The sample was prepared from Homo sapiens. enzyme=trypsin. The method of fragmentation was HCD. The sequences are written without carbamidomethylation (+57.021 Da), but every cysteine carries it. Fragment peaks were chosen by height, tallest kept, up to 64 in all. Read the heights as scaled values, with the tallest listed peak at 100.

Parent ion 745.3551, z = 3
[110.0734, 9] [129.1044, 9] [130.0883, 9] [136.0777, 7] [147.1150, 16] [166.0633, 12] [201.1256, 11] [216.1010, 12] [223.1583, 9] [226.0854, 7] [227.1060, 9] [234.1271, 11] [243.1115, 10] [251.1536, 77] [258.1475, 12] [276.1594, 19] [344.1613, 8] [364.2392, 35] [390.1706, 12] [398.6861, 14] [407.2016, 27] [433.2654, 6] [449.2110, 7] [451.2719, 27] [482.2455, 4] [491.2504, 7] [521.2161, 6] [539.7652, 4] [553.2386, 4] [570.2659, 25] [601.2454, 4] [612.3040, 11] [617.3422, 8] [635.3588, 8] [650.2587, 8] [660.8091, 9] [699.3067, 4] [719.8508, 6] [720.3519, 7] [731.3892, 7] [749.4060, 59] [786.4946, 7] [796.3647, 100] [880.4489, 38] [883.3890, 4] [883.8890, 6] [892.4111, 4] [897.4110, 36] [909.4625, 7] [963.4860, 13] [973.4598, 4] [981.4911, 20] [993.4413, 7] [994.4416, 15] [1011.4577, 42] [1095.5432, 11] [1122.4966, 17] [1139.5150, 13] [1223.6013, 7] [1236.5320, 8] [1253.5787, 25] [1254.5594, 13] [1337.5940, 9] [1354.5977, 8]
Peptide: LHISPSNMTNQNTPEYMEK, high, 90%
Chemical formula: C94H148N26O33S2
Intensity explained: 87%
Precursor neutral mass: 2233.043 Da
Order taken from the database: L1-H2, P5-S6
Labelled peaks: 796.36 [y6]; 251.15 [b2]; 749.41 [b7]; 1011.46 [y8]; 880.45 [b8]; 897.41 [y7]; 364.24 [b3]; 451.27 [b4]; 407.20 [y3]; 570.27 [y4]; 981.49 [b9]; 276.16 [y2]; 1122.50 [y9-NH3]; 147.12 [y1]; 398.69 [y6 2+]; 1139.52 [y9]; 963.49 [b9-H2O]; 216.10 [int. TN]; 258.15 [y2-H2O]; 390.17 [y3-NH3]; 612.30 [b11 2+]; 1095.54 [b10]; 201.13 [int. IS]; 243.11 [int. NQ]; 129.10 [y1-H2O]; 227.11 [int. PE]; 110.07 [imm(H)]; 660.81 [b12-NH3 2+]; 223.16 [a2]; 1337.59 [y11-NH3]; 130.09 [y1-NH3]; 650.26 [int. PEYME]; 344.16 [int. TNQ]; 635.36 [b6]; 1236.53 [y10-NH3]; 993.44 [y8-H2O]; 491.25 [b9 2+]; 731.39 [b7-H2O]; 449.21 [y7 2+]; 720.35 [b13 2+ isotope]; 136.08 [imm(Y)]; 1223.60 [b11]; 521.22 [int. PEYM]; 433.27 [b4-H2O]; 719.85 [b13 2+]; 883.89 [y15-NH3 2+]; 482.25 [b9-H2O 2+]; 883.39 [y15-H2O 2+]; 553.24 [y4-NH3]; 539.77 [b10-NH3 2+]; 699.31 [y5]